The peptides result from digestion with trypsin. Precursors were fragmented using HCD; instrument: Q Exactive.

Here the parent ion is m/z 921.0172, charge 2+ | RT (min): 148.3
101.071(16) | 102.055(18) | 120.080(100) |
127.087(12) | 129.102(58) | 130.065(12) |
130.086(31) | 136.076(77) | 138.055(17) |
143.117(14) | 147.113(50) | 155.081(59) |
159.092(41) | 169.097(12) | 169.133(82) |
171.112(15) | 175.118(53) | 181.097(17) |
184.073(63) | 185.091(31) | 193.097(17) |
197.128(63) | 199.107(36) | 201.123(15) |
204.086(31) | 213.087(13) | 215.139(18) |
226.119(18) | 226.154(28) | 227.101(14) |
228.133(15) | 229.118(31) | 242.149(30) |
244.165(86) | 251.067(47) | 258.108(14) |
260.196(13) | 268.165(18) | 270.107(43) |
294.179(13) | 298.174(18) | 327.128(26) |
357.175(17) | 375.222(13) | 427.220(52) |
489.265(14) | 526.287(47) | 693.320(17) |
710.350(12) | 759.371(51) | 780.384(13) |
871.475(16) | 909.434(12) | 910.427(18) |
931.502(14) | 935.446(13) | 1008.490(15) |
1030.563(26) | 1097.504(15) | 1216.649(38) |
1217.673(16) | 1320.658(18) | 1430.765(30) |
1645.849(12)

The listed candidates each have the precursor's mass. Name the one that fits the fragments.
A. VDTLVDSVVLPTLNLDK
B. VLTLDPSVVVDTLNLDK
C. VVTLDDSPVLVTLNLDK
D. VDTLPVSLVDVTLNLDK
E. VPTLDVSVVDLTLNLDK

The answer is E. Matched b and y ions by option: 4 for A, 4 for B, 4 for C, 5 for D and 10 for E.

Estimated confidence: high
Fragment assignments: 129.102 y1-H2O | 130.086 y1-NH3 | 147.113 y1 | 169.133 a2 | 197.128 b2 | 298.174 b3 | 375.222 y3 | 427.220 internal-PTLD | 489.265 y4 | 526.287 b5 | 871.475 y16++ | 931.502 y8 | 1030.563 y9 | 1430.765 y13